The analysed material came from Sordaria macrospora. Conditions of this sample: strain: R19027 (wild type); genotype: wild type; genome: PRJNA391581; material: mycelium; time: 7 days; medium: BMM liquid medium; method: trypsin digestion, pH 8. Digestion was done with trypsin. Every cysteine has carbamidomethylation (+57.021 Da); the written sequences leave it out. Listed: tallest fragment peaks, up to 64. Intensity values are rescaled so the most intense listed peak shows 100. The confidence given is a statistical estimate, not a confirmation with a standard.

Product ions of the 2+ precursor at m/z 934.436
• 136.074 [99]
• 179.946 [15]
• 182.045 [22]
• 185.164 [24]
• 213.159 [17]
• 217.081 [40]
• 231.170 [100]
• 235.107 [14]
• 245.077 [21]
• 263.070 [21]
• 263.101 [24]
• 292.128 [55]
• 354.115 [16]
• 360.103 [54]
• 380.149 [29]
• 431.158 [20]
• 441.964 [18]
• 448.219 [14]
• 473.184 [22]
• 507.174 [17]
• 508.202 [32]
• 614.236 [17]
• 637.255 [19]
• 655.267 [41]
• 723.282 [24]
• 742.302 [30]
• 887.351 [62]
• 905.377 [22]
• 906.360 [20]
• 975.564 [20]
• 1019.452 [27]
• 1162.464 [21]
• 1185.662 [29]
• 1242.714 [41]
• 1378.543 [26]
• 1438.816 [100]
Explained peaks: 231.17 is y2+ | 217.08 is b2+ | 380.15 is b3+ | 508.20 is b4+ | 655.27 is b5+ | 742.30 is b6+ | 905.38 is b7+ | 213.16 is y2-H2O+ | 637.26 is b5-H2O+ | 887.35 is b7-H2O+ | 235.11 is FS internal | 245.08 is DE internal | 263.10 is DF internal | 292.13 is YQ internal | 360.10 is DED internal | 473.18 is IDED internal | 507.17 is DEDF internal | 136.07 is imm. Y
Sequence: TDYQFSYIDEDFLVL (prob. 0.99)
Modifications: none
Elemental formula: C88H122N16O29
Monoisotopic mass: 1866.8564 Da
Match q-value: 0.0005
From protein: Eukaryotic translation initiation factor 5A (SMACR_01714, A0A8S9A1U8)
Taxon: Sordaria macrospora
Peptide ends: one end was not made by the enzyme
Order not shown by the fragments: T1-D2, I8-L13, V14-L15